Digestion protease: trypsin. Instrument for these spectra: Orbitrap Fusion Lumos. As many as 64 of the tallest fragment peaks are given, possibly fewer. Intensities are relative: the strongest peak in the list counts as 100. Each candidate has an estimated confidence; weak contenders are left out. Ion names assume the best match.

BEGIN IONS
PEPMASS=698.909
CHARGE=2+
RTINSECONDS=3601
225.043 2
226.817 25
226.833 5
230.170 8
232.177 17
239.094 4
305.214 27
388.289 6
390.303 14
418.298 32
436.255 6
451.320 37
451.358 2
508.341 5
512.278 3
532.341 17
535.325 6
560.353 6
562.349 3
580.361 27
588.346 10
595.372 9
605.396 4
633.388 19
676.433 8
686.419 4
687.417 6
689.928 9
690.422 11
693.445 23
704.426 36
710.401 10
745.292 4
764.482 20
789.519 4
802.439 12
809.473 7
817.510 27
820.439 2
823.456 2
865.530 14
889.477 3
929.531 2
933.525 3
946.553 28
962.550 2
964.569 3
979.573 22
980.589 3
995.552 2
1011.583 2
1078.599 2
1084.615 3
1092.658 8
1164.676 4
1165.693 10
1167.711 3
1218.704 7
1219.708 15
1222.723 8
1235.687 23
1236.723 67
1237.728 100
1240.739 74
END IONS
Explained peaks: 451.320 = y1, 305.214 = cleaved tag, 802.439 = b4, 710.401 = y4, 588.346 = b2, 595.372 = y3, 809.473 = y5, 687.417 = b3, 560.353 = a2, 508.341 = y2, 889.477 = b5, 995.552 = y6
Suggested sequence: [+304.2071]-PWVDSGK[+304.2071] (confidence 90%)
Mods: a TMTpro tag on the N-terminus and a TMTpro tag on K7
Formula: C52[13C]14H103N11[15N]4O17
Matched intensity: 15%
Precursor neutral mass: 1395.803 Da
Order not fixed by the main ion series: none